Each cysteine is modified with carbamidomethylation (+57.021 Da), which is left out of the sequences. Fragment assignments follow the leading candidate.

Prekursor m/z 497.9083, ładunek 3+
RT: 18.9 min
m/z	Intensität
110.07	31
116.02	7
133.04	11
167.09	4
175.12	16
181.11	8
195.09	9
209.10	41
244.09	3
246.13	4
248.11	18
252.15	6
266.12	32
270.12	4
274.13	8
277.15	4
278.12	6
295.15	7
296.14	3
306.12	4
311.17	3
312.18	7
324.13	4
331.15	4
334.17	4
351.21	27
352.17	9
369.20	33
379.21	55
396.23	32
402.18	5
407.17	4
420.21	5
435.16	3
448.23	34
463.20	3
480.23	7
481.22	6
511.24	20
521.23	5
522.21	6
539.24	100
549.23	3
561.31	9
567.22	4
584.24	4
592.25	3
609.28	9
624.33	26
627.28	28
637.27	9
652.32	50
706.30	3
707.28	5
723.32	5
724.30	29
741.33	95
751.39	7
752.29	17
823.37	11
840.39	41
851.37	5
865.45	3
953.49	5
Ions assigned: imm H (110.07), imm C(cam) (133.04), internal GH-CO (167.09), y(1) (175.12), a(2) (181.11), internal GH (195.09), b(2) (209.10), internal NE (244.09), b(3)-H2O (248.11), b(3) (266.12), b(5)++ (270.12), y(2)-NH3 (295.15), internal EGH-H2O (306.12), y(2) (312.18), internal EGH (324.13), a(4) (351.21), y(3)-NH3 (352.17), y(3) (369.20), b(4) (379.21), internal AGLC (402.18), y(4)-H2O (480.23), y(4)-NH3 (481.22), a(5) (511.24), b(5)-H2O (521.23), b(5) (539.24), y(5)-H2O (609.28), a(6) (624.33), y(5) (627.28), b(6) (652.32), y(6)-H2O (723.32), y(6)-NH3 (724.30), y(6) (741.33), b(7) (751.39), y(7)-NH3 (823.37), y(7) (840.39), y(8) (953.49)
Rank 1: HAGLCIVNEEGHR
ID confidence: 99%
Modifications: only the fixed ones; Chemical formula: C61H98N22O20S; Monoisotopic mass: 1490.7048 Da; Precursor error: -1.2 ppm; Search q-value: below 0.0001; Neutral mass: 1490.703 Da

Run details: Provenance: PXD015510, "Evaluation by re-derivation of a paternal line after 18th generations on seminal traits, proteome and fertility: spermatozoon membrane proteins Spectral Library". This one is from Oryctolagus cuniculus cuniculus. The study asks whether 18 generations of selection for daily growth in a paternal rabbit line changed seminal traits, seminal plasma and sperm proteome, and fertility, comparing two groups re-derived from vitrified embryos. This dataset is the spectral library for spermatozoon membrane proteins, built from a pool of all membrane samples. Sample conditions: strain: paternal line R; material: spermatozoa. Proteins were digested with trypsin. Tandem mass spectra were obtained on TripleTOF 5600.